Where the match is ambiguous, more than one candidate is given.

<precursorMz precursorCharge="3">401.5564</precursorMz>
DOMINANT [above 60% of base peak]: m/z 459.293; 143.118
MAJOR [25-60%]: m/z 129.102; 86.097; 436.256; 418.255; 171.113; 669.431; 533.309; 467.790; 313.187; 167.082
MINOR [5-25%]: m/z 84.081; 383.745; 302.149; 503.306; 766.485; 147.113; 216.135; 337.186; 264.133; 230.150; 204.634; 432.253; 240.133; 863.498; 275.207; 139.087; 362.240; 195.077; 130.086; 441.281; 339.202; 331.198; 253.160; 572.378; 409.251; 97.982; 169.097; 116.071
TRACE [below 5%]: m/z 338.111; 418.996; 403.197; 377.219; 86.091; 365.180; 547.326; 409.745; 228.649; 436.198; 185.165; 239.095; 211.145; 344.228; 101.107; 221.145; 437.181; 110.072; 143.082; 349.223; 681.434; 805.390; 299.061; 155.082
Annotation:
147.113,y1 +K
275.207,y2 +K
362.240,y3 +S
459.293,y4 +P
230.150,y4²⁺
572.378,y5 +L
669.431,y6 +P
766.485,y7 +P
383.745,y7²⁺
171.113,b2 +VA
437.181,b4 +VS[+79.9663]
129.102,y1-H2O
130.086,y1-NH3
344.228,y3-H2O
441.281,y4-H2O
221.145,y4-H2O²⁺
418.255,y8-H3PO4²⁺
467.790,y9-H3PO4²⁺
503.306,y10-H3PO4²⁺
339.202,b4-H3PO4
436.256,b5-H3PO4
533.309,b6-H3PO4
143.118,a2
211.145,internal PL
216.135,internal SK
313.187,internal PSK
338.111,internal AVS[+79.9663]
84.081,immonium K-NH3
86.097,immonium L/I
101.107,immonium K
Interpretation: VAVS[+79.9663]PPLPSKK, 0.99
Chemical formula: C52H92N13O17P
Monoisotopic mass: 1201.6472 Da
Share of listed intensity explained: 73%
Backbone bonds with an ion: 8 of 10
From protein: Uncharacterized protein (CELE_W05B5.1, F5GUG7)
Measured neutral mass: 1201.647 Da
Order not shown by the fragments: V1-A2, V3-S4

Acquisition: The biological source of the sample is Caenorhabditis elegans. Sample details: material: whole animals, neuronal proteins labelled by TurboID; genotype: pan-neuronal pkc-1(A160E) gain of function; pan-neuronal TurboID; time: young adult; extract: streptavidin-enriched proteins, phosphopeptides. Digestion was done with trypsin. Instrument: Q Exactive HF, HCD.